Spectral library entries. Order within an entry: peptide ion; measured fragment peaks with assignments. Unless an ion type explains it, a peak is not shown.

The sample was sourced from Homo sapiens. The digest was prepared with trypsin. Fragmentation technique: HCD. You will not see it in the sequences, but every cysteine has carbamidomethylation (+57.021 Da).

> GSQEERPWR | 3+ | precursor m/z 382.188
101.071|124 = immonium Q
102.055|27 = immonium E
112.087|46 = immonium R-NH3
117.066|244 = a2+
127.050|61 = b2-H2O+
145.061|195 = b2+
158.093|38 = y1-NH3+
175.119|145 = y1+
198.087|17 = int(SQ-H2O)
216.098|37 = int(SQ)
229.629|37 = y3++
307.679|138 = y4++
361.196|41 = y2+
363.181|26 = y8+++
363.196|25 = y5-H2O++
372.201|371 = y5++
376.184|171 = parent-H2O+++
427.717|115 = y6-H2O++
428.206|13 = y6-NH3++
436.722|673 = y6++
458.251|184 = y3+
491.746|179 = y7-H2O++
492.238|688 = y7-NH3++
500.751|1000 = y7++
535.262|53 = y8-H2O++
544.268|72 = y8++
597.324|18 = y4-NH3+
Certainty: confident, 99%

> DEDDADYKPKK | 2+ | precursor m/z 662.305
129.102|456 = y1-H2O+
130.086|141 = y1-NH3+
147.113|322 = y1+
217.082|752 = a2+
226.154|314 = int(KP)
245.077|838 = b2+
292.164|117 = int(YK)
302.096|85 = int(DDA)
354.251|89 = y3-H2O+
360.104|396 = b3+
372.261|1000 = y3+
417.128|251 = int(DDAD)
475.136|141 = b4+
482.760|139 = y8++
500.356|276 = y4+
540.272|356 = y9++
546.165|265 = b5+
604.792|150 = y10++
653.296|487 = parent-H2O++
778.443|486 = y6+
849.482|357 = y7+
964.515|157 = y8+
1079.540|550 = y9+
Certainty: confident, 99%

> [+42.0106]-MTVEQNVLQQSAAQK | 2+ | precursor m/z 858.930
129.102|47 = y1-H2O+
130.086|63 = y1-NH3+
147.112|182 = y1+
173.127|159 = int(TV-CO)
183.111|34 = int(TV-H2O)
201.122|150 = int(TV)
229.117|58 = int(VE)
257.095|363 = b2-H2O+
257.158|38 = y2-H2O+
258.143|124 = y2-NH3+
275.105|486 = b2+
275.170|68 = y2+
330.165|53 = int(TVE)
342.175|58 = int(QNV)
346.210|270 = y3+
356.163|656 = b3-H2O+
358.168|33 = int(QSAA)
374.173|465 = b3+
417.243|249 = y4+
471.215|64 = int(VEQN)
485.206|51 = b4-H2O+
503.216|330 = b4+
504.277|395 = y5+
599.303|50 = y11-NH3++
615.303|63 = y6-NH3+
632.336|328 = y6+
742.391|61 = y7-H2O+
743.366|172 = y7-NH3+
745.314|336 = b6+
760.392|381 = y7+
844.384|635 = b7+
856.458|42 = y8-NH3+
873.473|1000 = y8+
972.536|233 = y9+
1069.555|53 = y10-NH3+
1086.583|426 = y10+
1197.606|206 = y11-NH3+
1214.645|299 = y11+
1326.660|141 = y12-NH3+
1343.686|387 = y12+
Certainty: confident, 99%

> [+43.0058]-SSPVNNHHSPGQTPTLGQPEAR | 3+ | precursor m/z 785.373
110.071|42 = immonium H
171.112|40 = int(LG)
175.118|46 = y1+
199.107|41 = int(TP)
214.118|131 = int(VN)
246.155|165 = y2+
283.141|97 = int(PGQ)
472.251|259 = y4+
484.760|260 = y9++
600.309|38 = y5+
634.279|34 = b12-H2O++
643.285|66 = b12++
657.328|384 = y6+
676.351|63 = y13++
684.797|180 = b13-H2O++
693.798|53 = b13++
770.418|244 = y7+
871.458|157 = y8+
905.434|37 = y17-NH3++
916.392|39 = b8+
968.515|1000 = y9+
1003.418|118 = b9+
1069.546|103 = y10+
Certainty: probable, 90%

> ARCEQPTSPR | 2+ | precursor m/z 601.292
112.087|119 = immonium R-NH3
158.092|65 = y1-NH3+
175.119|316 = y1+
211.120|466 = b2-NH3+
226.119|245 = int(QP)
228.146|232 = b2+
255.146|706 = y2-NH3+
272.172|348 = y2+
290.081|111 = int(CE)
342.178|213 = y3-NH3+
359.204|165 = y3+
371.150|108 = b3-NH3+
418.138|122 = int(CEQ)
460.253|52 = y4+
489.224|164 = a4+
500.192|159 = b4-NH3+
517.218|615 = b4+
540.279|115 = y5-NH3+
557.259|243 = y9-NH3++
557.304|1000 = y5+
592.286|264 = parent-H2O++
592.782|459 = parent-NH3++
628.252|55 = b5-NH3+
645.278|636 = b5+
667.352|54 = y6-H2O+
668.335|123 = y6-NH3+
685.363|647 = y6+
814.406|302 = y7+
815.388|151 = a7+
825.362|46 = b7-H2O+
843.379|259 = b7+
902.417|232 = a8+
912.402|273 = b8-H2O+
930.411|559 = b8+
957.415|46 = y8-NH3+
974.437|762 = y8+
Certainty: confident, 99%